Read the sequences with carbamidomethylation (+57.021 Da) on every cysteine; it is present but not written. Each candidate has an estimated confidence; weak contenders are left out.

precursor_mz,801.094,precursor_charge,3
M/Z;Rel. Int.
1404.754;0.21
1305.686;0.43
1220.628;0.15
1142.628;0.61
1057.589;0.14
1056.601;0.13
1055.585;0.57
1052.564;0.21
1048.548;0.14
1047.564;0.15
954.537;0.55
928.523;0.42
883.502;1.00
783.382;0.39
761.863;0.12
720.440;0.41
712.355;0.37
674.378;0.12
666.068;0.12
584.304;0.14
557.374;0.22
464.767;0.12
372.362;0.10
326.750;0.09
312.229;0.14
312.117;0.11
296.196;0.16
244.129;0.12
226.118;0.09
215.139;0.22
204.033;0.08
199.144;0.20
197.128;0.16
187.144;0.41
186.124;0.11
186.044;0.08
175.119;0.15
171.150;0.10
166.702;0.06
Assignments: [(175.12, "y1"), (557.37, "y5"), (720.44, "y6"), (883.50, "y7"), (954.54, "y8"), (1055.59, "y9"), (1142.63, "y10"), (1305.69, "y11"), (1404.75, "y12"), (215.14, "b2"), (197.13, "b2-H2O"), (783.38, "b8-H2O"), (187.14, "a2"), (171.15, "int VV-CO"), (199.14, "int VV"), (296.20, "int VPV"), (312.23, "int LVV")]
Plausible peptides:
* TLEEAASVPVVYSTAYYALVVR: 90%
Mods: none | Formula: C111H173N25O34 | Theoretical neutral mass: 2400.2577 Da | Bond coverage: 10 of 21 | Protein: Fatty acid synthase (FASN, P49327) | Protein's organism: Homo sapiens | Measured neutral mass: 2400.260 Da | Residues the ladder does not order: T1-L2, E3-V10, A18-V21

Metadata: The sample derives from Homo sapiens. Sample conditions: run type: fraction series; strain: MHCC97H; material: cells; health: hepatocellular carcinoma; method: Q Exactive, data-dependent LC-MS/MS; fraction: fraction 15. Dissociation method: HCD.